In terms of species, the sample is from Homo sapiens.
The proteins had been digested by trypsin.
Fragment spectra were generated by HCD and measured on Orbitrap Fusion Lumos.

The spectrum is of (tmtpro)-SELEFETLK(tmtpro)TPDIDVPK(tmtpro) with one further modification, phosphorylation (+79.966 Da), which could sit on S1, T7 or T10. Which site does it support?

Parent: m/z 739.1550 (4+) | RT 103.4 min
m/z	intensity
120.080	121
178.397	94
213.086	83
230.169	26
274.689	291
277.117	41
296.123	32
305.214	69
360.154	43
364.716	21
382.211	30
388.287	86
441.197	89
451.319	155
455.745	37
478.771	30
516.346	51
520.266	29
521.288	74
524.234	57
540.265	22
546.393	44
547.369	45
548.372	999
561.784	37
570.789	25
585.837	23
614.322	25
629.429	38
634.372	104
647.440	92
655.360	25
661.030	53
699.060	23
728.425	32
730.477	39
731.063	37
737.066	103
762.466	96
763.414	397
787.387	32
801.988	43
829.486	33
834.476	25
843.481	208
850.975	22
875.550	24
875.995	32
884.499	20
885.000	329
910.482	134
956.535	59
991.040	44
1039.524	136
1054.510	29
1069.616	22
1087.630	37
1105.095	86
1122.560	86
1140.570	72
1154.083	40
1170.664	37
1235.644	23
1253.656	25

Ion evidence (b(9)(2+) at 843.481, b(7) at 1140.570 and b(8) at 1253.656) fits T10, not T7. Take b(4) at 763.414, b(9)(2+) at 843.481 and b(6) at 1039.524: this evidence fits T10 and not S1. T10 bears the modification, and the peptide is (tmtpro)-SELEFETLK(tmtpro)T(ph)PDIDVPK(tmtpro).

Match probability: 0.99
Identified fragments:
ion	m/z
y(1)	451.319
y(2)	548.372
y(2)(2+)	274.689
y(3)	647.440
y(4)	762.466
y(5)	875.550
y(7)	1087.630
y(9)(2+)	850.975
y(13)(3+)	731.063
b(2)	521.288
b(3)	634.372
b(4)	763.414
b(5)	910.482
b(6)	1039.524
b(7)	1140.570
b(8)	1253.656
b(9)(2+)	843.481
b(14)(2+)	1154.083
y(3)-18	629.429
y(7)-18	1069.616
y(8)-98	1170.664
y(8)-98(2+)	585.837
y(9)-98(2+)	801.988
b(7)-18	1122.560
b(8)-18	1235.644
b(9)-18(2+)	834.476
b(10)-98(2+)	885.000
b(12)-98(2+)	991.040
b(14)-98(2+)	1105.095
int(PD)	213.086
int(EF)	277.117
int(PDID)	441.197
int(PDIDV)	540.265
int(LK(tmtpro))	546.393
int(K(tmtpro)T(ph))	614.322
immonium F	120.080
cleaved tag	305.214